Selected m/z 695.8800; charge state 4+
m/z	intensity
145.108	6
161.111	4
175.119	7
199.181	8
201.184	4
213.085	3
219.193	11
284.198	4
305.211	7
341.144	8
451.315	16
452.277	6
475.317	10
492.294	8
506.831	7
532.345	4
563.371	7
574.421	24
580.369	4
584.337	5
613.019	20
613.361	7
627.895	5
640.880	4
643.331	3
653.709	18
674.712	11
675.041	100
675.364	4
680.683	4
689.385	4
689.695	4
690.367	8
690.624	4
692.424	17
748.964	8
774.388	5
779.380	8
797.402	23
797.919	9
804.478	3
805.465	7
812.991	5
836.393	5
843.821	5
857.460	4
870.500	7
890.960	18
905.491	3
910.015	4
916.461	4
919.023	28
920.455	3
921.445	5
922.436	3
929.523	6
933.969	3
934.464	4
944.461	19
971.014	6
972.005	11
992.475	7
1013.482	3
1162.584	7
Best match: [iTRAQ8plex]-FEDTFPDQIEELK[iTRAQ8plex]EK[iTRAQ8plex]
Probability correct: 0.99
Other possibilities: none found
Modifications: an iTRAQ 8-plex tag on the N-terminus, an iTRAQ 8-plex tag on K13 and an iTRAQ 8-plex tag on K15 | Elemental formula: C105[13C]21H198N27[15N]3O39 | Calculated mass: 2779.5048 Da | Intensity explained: 35% | From protein: Retinoblastoma-associated protein A-box domain-containing protein (RBR, B7G0K4) | Protein positions: 905-919 | Protein's organism: Phaeodactylum tricornutum | Observed mass: 2779.491 Da | Order not fixed by the main ion series: E2-T4
Explained peaks: 919.02: y10++; 797.40: b4; 613.02: y10+++; 944.46: b5; 692.42: y6++; 451.32: y1; 341.14: internal-PDQ; 779.38: b4-H2O; 748.96: y7++; 870.50: y9++; 305.21: cleaved tag; 506.83: y3++; 563.37: y4++; 452.28: b1; 812.99: y8++; 627.90: y5++; 910.02: y10-H2O++; 916.46: a5; 580.37: y2; 804.48: y8-NH3++

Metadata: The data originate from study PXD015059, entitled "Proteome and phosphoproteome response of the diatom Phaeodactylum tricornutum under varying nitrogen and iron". Origin (species): Phaeodactylum tricornutum. Recorded for this sample: material: cells. Digestion of the proteins employed trypsin. Instrument used: LTQ Orbitrap Velos.